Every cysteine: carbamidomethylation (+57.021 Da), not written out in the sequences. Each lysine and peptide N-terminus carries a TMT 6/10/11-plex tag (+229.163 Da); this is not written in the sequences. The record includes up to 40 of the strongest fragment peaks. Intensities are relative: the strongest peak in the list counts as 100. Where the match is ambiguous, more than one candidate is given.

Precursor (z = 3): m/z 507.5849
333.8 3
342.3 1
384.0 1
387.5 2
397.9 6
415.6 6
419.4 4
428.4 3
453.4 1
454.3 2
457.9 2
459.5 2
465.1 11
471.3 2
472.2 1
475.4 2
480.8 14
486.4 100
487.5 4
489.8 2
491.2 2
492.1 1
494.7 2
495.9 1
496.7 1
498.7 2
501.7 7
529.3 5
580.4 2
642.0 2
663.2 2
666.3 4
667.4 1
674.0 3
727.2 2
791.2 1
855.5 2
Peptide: VSIHQM(ox)EM(ox)ER [confident, 98%]
Formula: C59[13C]4H106N17[15N]O21S2
Calculated mass: 1519.7326 Da
Error: +0.2 ppm
Intensity explained: 16%
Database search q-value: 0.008
Protein match: DNA replication complex GINS protein SLD5 (GINS4, Q9BRT9)
Location: 75-84
Species: Homo sapiens
Precursor neutral mass: 1519.733 Da
Peak labels: b4²⁺ 333.8; b5²⁺ 397.9; y6²⁺ 428.4; precursor-H2O³⁺ 501.7; b3 529.3; b4 666.3; b4+i 667.4; b9²⁺ 674.0; y5 727.2

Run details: The sample was taken from Homo sapiens. The sample: run type: fraction series; material: hiPSC-derived pancreatic endocrine cells and adult pancreatic islets (mixed in TMT pool); extract: basic pH reversed-phase peptide fraction. The digesting enzyme was trypsin. Fragmentation by CID; spectra measured on Orbitrap Fusion. Low-resolution MS/MS; allow 0.5 m/z on fragment masses.